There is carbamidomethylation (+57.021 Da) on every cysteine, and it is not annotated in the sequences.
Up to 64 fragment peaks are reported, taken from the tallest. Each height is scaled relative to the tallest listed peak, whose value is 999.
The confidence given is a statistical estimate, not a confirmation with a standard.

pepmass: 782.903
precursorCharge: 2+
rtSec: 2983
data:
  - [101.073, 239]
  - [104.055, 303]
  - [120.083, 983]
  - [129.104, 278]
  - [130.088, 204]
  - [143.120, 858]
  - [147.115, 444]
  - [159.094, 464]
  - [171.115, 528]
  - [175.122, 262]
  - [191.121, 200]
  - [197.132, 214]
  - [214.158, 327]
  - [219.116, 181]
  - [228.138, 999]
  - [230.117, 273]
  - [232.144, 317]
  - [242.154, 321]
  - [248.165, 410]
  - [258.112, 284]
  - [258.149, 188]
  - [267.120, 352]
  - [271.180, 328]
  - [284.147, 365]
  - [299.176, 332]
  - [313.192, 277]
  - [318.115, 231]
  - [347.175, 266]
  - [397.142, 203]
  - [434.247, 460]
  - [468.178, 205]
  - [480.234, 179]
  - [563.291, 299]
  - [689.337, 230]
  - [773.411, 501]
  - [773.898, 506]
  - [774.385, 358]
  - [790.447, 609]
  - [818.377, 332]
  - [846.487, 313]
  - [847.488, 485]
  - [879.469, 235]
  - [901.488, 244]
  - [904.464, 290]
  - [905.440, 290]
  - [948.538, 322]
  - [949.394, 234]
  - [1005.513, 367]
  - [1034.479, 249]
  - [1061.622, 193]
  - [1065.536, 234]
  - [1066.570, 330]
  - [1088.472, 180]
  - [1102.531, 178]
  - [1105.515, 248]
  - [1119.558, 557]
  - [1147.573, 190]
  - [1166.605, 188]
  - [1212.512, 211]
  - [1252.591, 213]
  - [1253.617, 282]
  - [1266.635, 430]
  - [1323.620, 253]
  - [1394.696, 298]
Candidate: AVGAFNTNNLEWTK
Chance of being right: 0.99
Could also be: n/a
Theoretical neutral mass: 1563.7682 Da
Bond coverage: 10 of 13
Precursor neutral mass: 1563.791 Da
Termini: one end was not made by the enzyme
Order not shown by the fragments: A1-V2, N8-L10
Annotation:
120.08 → imm. F
129.10 → y1-H2O
130.09 → y1-NH3
143.12 → a2
147.12 → y1
159.09 → imm. W
171.12 → b2
191.12 → int AF-CO
219.12 → int AF
228.14 → b3
248.17 → y2
271.18 → a4
299.18 → b4
434.25 → y3
563.29 → y4
689.34 → y12-NH3++
773.90 → precursor-H2O++
774.39 → precursor-NH3++
904.46 → y7
1005.51 → y8
1102.53 → y9-NH3
1119.56 → y9
1266.64 → y10
1394.70 → y12

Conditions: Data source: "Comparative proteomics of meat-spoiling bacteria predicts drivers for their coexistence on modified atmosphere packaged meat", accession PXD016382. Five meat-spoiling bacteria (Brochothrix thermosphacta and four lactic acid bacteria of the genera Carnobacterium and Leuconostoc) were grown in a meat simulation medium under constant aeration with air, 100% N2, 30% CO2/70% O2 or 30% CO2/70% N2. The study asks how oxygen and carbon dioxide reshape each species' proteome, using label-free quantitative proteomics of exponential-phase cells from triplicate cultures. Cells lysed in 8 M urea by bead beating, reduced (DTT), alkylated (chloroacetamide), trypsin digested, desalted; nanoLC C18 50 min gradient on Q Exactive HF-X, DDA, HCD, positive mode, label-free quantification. The protease used was trypsin. The mass spectrometer used was Q Exactive HF-X, with HCD as the fragmentation method.